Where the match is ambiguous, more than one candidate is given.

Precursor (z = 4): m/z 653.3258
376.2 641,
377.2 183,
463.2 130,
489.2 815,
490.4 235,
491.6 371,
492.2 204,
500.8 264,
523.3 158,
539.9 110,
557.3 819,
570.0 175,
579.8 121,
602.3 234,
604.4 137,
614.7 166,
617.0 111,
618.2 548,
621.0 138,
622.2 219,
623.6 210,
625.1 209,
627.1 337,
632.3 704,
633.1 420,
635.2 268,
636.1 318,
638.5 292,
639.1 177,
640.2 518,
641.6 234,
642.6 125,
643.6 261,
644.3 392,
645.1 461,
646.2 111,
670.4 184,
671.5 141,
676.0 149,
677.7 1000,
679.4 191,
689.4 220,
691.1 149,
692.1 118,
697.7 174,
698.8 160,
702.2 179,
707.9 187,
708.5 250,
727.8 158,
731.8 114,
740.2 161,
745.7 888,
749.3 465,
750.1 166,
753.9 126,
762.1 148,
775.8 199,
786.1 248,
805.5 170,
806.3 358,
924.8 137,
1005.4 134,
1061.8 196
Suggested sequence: [TMT6plex]-NDGFSSYLDEDVNYC[Carbamidomethyl]ILK[TMT6plex]
Confidence: 0.99
Mass error: +0.6 ppm
Explained intensity: 19%
Bonds covered: 8 of 17
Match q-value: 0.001
Taxon: Mus musculus
Observed mass: 2609.274 Da
Stretches of unproven order: N1-Y7, D11-Y14
Interpreted peaks: 376.2: y1, 489.2: y2, 602.3: y3, 749.3: y10++, 806.3: y11++, 614.7: b9++, 679.4: b10++, 924.8: b14++, 377.2: y1 M+1, 490.4: y2 M+1

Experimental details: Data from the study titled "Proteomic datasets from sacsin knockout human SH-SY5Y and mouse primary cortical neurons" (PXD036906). In terms of species, the sample is from Mus musculus. The digest was prepared with trypsin. Fragmentation | CID. Fragment masses are of low resolution, good to about 0.5 m/z.